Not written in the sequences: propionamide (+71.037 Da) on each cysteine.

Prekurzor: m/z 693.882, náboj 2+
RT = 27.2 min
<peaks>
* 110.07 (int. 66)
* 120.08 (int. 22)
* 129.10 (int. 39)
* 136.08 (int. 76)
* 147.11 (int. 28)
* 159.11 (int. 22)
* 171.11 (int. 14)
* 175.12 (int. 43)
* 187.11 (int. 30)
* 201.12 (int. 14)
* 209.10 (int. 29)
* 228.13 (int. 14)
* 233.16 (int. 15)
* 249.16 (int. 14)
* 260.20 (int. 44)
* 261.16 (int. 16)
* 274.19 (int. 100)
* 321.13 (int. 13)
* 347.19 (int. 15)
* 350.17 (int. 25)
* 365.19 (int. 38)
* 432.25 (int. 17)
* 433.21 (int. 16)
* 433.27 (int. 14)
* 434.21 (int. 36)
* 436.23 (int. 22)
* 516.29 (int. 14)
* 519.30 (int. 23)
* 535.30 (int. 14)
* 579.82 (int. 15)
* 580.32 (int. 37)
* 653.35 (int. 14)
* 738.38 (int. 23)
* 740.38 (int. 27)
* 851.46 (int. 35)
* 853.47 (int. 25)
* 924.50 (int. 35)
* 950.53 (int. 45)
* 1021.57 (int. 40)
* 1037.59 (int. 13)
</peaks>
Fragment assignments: 175.12 is y1+ +R, 516.29 is y4+ +QVN, 653.35 is y5+ +H, 740.38 is y6+ +S, 853.47 is y7+ +L, 924.50 is y8+ +A, 1037.59 is y9+ +L, 519.30 is y9++, 187.11 is b2+ +SV, 350.17 is b3+ +Y, 159.11 is a2+, 110.07 is immonium H, 136.08 is immonium Y
Hits:
* SVYLALSHQVNR (prob. 0.98)
Molecular formula: C61H99N19O18
Theoretical neutral mass: 1385.7415 Da
Measured neutral mass: 1385.749 Da
Probably co-isolated: LNHAVLYVSDVR (2+, m/z 693.38): 228.13 is b2+, 274.19 is y2+, 365.19 is b3+, 436.23 is b4+, 535.30 is b5+, 738.38 is y6+, 851.46 is y7+, 950.53 is y8+, 1021.57 is y9+

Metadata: Digest: trypsin. Instrument: Q Exactive.